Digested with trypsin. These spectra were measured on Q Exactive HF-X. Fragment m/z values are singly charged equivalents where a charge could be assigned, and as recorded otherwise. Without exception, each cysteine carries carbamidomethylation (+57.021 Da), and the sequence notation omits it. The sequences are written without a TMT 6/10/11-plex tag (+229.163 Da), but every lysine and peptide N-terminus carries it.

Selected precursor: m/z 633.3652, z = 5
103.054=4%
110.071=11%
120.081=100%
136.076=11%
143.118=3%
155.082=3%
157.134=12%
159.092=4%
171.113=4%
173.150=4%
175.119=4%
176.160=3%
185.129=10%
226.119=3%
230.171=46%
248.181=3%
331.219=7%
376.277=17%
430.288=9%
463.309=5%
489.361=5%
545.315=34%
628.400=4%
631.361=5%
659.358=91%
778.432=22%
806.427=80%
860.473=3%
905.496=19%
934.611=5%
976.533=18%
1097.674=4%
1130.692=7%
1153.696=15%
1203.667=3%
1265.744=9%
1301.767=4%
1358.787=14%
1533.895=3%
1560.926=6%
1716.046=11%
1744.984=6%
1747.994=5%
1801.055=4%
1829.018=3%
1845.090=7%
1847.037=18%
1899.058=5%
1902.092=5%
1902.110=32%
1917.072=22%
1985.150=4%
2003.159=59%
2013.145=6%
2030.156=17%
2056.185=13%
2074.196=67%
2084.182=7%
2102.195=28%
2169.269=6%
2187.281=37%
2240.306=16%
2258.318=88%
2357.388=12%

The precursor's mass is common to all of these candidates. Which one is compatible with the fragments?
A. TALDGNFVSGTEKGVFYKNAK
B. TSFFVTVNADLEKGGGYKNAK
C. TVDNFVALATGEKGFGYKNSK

Choice C, TVDNFVALATGEKGFGYKNSK. Matching b and y ions: 2 for A, 2 for B and 21 for C.

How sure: 99%
Matched peaks: 120.081 (F immonium) | 659.358 (b4+) | 2258.318 (y15+) | 806.427 (b5+) | 2074.196 (y13+) | 2003.159 (y12+) | 230.171 (intact tag) | 2187.281 (y14+) | 545.315 (b3+) | 1902.110 (y11+) | 778.432 (a5+) | 905.496 (b6+) | 976.533 (b7+) | 376.277 (y1+) | 2240.306 (y15-H2O+) | 1358.787 (y8+) | 2056.185 (y13-H2O+) | 157.134 (int(AL-CO)) | 2357.388 (y16+) | 136.076 (Y immonium) | 1716.046 (y9+) | 185.129 (int(AL)) | 430.288 (b2+) | 1845.090 (y10+) | 331.219 (b1+) | 2169.269 (y14-H2O+) | 934.611 (y4+) | 463.309 (y2+) | 631.361 (a4+) | 1301.767 (y7+) | 1985.150 (y12-H2O+) | 171.113 (int(VA)) | 1097.674 (y5+) | 143.118 (int(VA-CO))